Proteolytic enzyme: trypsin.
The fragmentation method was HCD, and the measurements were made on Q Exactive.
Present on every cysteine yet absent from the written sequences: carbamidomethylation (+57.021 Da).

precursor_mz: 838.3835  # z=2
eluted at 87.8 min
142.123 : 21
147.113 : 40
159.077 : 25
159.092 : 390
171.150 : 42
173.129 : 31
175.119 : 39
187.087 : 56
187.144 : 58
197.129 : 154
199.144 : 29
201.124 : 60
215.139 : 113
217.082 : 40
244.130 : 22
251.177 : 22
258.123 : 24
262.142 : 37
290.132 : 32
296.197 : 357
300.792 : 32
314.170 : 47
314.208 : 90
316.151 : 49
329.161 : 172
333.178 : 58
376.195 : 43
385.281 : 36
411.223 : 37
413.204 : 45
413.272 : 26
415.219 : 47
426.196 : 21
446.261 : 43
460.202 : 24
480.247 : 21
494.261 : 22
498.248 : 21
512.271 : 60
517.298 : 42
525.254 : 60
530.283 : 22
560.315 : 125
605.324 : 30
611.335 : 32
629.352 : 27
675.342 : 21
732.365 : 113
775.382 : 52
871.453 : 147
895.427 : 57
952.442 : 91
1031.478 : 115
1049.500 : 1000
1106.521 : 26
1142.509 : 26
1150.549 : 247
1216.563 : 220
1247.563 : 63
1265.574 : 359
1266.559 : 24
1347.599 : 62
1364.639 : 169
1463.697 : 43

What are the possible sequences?
AAWMGQCPEQALADK
Chance of being right: 99%

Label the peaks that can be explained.
y1 at 147.113, y2 at 262.142, y3 at 333.178, y4 at 446.261, y5 at 517.298, y8 at 871.453, y9 at 1031.478, y11 at 1216.563, y12 at 1347.599, b3 at 329.161, b4 at 460.202, y2-H2O at 244.130, y3-NH3 at 316.151, y10-NH3 at 1142.509, int(PEQA) at 426.196, immonium W at 159.092

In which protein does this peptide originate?
Dehydrogenase/reductase (SDR family) member 7 (Dhrs7l1, Q6I7R1), residues 36 to 50; it is shared, with other genes numbering 1.

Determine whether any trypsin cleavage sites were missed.
Zero missed sites.

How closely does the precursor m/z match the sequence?
The theoretical m/z is 838.3820, which gives an error of +1.8 ppm.

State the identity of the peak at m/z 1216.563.
That peak, m/z 1216.563, is y11: the last 11 residues (GQCPEQALADK), charge 1+.